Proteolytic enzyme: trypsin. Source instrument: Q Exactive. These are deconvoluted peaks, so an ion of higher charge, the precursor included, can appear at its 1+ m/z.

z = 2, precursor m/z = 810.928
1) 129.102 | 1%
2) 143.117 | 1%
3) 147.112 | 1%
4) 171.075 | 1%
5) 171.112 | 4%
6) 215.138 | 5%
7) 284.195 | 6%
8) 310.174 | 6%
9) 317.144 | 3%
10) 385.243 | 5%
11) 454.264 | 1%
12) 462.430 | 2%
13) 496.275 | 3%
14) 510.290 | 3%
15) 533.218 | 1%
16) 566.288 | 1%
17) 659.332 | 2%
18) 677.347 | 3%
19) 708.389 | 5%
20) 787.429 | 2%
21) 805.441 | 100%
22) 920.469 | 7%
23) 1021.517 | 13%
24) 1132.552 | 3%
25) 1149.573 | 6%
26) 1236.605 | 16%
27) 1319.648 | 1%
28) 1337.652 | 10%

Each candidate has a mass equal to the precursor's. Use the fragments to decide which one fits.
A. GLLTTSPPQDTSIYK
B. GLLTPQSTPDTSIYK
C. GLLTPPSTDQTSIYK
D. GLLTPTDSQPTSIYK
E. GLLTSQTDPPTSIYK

Choice E, GLLTSQTDPPTSIYK. Series b and y, matched ions: 8 for A, 8 for B, 8 for C, 9 for D and 13 for E.

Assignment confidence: 99%
Peak identities: y1-H2O 129.102; a2 143.117; y1 147.112; b2 171.112; LT internal 215.138; b3 284.195; y2 310.174; TSQ internal 317.144; b4 385.243; b5-H2O 454.264; PPTSI internal 496.275; y4 510.290; y10-H2O++ 566.288; PPTSIY internal 659.332; y6 708.389; y7-H2O 787.429; y7 805.441; y8 920.469; y9 1021.517; y10-NH3 1132.552; y10 1149.573; y11 1236.605; y12-H2O 1319.648; y12 1337.652